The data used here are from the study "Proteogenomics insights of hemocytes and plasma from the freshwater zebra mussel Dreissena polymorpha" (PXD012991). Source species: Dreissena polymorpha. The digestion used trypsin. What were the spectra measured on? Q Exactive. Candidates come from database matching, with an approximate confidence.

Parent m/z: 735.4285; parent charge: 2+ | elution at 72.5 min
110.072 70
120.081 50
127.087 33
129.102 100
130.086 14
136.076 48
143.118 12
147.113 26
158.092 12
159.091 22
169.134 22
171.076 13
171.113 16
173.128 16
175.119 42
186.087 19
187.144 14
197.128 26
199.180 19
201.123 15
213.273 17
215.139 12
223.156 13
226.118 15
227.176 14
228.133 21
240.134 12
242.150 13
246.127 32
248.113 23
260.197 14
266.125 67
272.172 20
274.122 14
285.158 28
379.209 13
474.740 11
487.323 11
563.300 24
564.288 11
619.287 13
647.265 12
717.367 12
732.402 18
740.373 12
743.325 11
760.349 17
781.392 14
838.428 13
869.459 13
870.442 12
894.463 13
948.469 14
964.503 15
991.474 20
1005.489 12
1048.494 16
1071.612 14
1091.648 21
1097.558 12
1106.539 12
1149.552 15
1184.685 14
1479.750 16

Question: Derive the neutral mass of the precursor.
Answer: The calculation (m/z − 1.00728) × 2 returns 1468.842 Da.

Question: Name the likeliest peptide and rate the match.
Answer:
1) GAHIYNTLINLIK	0.99

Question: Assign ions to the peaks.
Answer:
- y1-H2O, 129.102
- immonium H, 110.072
- b3, 266.125
- immonium Y, 136.076
- y1, 147.113
- b3-H2O, 248.113
- y9, 1091.648
- y1-NH3, 130.086
- y2, 260.197
- b4, 379.209
- b8, 870.442
- y4, 487.323

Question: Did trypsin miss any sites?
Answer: No missed cleavages.

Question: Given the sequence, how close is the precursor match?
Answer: Since the calculated m/z is 735.4274, the error works out to +1.5 ppm.

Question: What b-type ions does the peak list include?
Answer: b3, b4 and b8.

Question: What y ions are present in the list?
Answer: y1, y2, y4 and y9.